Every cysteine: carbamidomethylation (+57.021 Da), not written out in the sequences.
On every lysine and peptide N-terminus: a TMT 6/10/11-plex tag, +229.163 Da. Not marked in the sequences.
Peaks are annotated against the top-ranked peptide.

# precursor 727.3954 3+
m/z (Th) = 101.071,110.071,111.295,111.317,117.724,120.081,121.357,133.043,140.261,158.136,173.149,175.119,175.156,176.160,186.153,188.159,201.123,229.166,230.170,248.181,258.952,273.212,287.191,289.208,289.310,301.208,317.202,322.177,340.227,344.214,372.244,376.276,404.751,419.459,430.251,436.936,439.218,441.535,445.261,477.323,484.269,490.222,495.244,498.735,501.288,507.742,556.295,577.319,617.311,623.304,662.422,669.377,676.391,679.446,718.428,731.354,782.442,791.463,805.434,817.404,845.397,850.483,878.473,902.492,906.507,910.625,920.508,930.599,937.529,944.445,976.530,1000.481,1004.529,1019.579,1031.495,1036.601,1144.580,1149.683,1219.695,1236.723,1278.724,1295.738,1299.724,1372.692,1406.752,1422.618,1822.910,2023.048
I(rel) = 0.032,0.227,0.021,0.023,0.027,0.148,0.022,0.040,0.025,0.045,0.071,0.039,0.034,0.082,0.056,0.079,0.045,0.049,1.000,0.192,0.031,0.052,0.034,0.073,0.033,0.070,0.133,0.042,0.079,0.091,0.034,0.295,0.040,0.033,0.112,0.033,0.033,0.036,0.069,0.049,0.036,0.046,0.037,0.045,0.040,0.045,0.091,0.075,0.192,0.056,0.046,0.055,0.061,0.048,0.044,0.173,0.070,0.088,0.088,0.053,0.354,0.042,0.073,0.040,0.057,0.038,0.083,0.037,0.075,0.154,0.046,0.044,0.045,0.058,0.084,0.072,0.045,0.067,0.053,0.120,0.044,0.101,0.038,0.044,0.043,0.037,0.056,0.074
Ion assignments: 376.276 y1, 679.446 y3, 340.227 y3^2+, 404.751 y4^2+, 937.529 y5, 1036.601 y6, 1149.683 y7, 1236.723 y8, 782.442 y11^2+, 317.202 b1, 445.261 b2, 617.311 b4, 731.354 b5, 845.397 b6, 1031.495 b8, 1144.580 b9, 1372.692 b11, 662.422 y3-NH3, 791.463 y4-NH3, 920.508 y5-NH3, 1019.579 y6-NH3, 1219.695 y8-NH3, 484.269 b3-H2O, 289.208 a1, 817.404 a6, 101.071 immonium Q, 120.081 immonium F, 230.170 cleaved tag
ID: SQGDNNVSLVEEFRK, almost certain
Mods: only the fixed ones
Formula: C88[13C]8H156N24[15N]2O31
Theoretical neutral mass: 2179.1639 Da
Precursor error: +0.2 ppm
Bond coverage: 12 of 14
Species: Homo sapiens
Order taken from the database: G3-D4, F13-R14

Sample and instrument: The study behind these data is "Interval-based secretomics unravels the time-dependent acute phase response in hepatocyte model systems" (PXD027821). The sample was sourced from Homo sapiens. The study measures time-resolved protein secretion of the hepatocyte cell lines HepG2 and HepaRG after acute-phase stimulation with IL1b or IL6, using short serum-free collection windows over several days. It also tests ADAM and matrix metalloprotease inhibitors, such as TAPI-0, for their effect on cell surface shedding. Samples were multiplexed with TMT labels. Experimental condition: material: secretome (cell culture supernatant). Peptides were generated by digestion with trypsin. MS used: Q Exactive.